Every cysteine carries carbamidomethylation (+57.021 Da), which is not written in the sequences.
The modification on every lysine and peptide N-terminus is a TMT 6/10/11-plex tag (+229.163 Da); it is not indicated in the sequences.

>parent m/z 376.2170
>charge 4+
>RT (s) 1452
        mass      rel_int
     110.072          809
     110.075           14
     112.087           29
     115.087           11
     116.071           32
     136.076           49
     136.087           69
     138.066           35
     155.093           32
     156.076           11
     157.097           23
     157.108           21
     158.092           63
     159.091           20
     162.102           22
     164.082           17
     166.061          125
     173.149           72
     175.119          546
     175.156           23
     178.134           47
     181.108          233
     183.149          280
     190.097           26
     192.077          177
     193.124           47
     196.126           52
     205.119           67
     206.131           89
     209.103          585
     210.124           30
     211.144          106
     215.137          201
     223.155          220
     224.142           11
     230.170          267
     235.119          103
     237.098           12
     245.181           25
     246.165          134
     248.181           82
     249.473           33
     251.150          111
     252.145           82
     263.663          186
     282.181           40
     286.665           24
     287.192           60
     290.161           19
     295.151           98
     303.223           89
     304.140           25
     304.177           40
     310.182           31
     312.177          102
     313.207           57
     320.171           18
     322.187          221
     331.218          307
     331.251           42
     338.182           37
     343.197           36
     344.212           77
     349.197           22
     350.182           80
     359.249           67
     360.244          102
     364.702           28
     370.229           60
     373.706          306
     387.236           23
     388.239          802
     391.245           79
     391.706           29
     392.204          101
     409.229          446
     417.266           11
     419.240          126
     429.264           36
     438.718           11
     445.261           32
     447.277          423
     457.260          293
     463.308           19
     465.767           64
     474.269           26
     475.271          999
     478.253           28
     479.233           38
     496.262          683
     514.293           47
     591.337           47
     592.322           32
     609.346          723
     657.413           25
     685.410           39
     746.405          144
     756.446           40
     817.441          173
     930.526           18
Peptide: TGSPIAHISPHR
Est. probability: 99%
Modified residues: only the fixed ones
Monoisotopic mass: 1500.8364 Da
Bond coverage: 11 of 11
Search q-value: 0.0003
Order not fixed by the main ion series: none
Interpreted peaks:
  110.072 H immonium
  112.087 R-NH3 immonium
  157.108 y1-H2O
  158.092 y1-NH3
  175.119 y1
  181.108 AH-CO internal
  183.149 PI-CO internal
  205.119 y3^2+
  209.103 AH internal
  211.144 PI internal
  223.155 HI-CO internal
  230.170 intact tag
  235.119 PH internal
  249.473 y6^3+
  251.150 HI internal
  282.181 PIA internal
  295.151 y2-NH3
  303.223 a1
  312.177 y2
  320.171 HIS-H2O internal
  322.187 IAH internal
  331.218 b1
  338.182 HIS internal
  343.197 y9^3+
  360.244 a2
  364.702 y6-H2O^2+
  370.229 b2-H2O
  373.706 y6^2+
  388.239 b2
  392.204 y3-NH3
  409.229 y3
  419.240 PIAH internal
  447.277 a3
  457.260 b3-H2O
  465.767 y8^2+
  475.271 b3
  478.253 y4-H2O
  479.233 y4-NH3
  496.262 y4
  514.293 y9^2+
  591.337 y5-H2O
  592.322 y5-NH3
  609.346 y5
  657.413 a5
  685.410 b5
  746.405 y6
  756.446 b6
  817.441 y7
  930.526 y8

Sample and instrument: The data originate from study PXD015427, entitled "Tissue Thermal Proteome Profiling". The sample was prepared from Rattus norvegicus. The sample was digested using trypsin. Fragmentation: HCD; instrument: Q Exactive.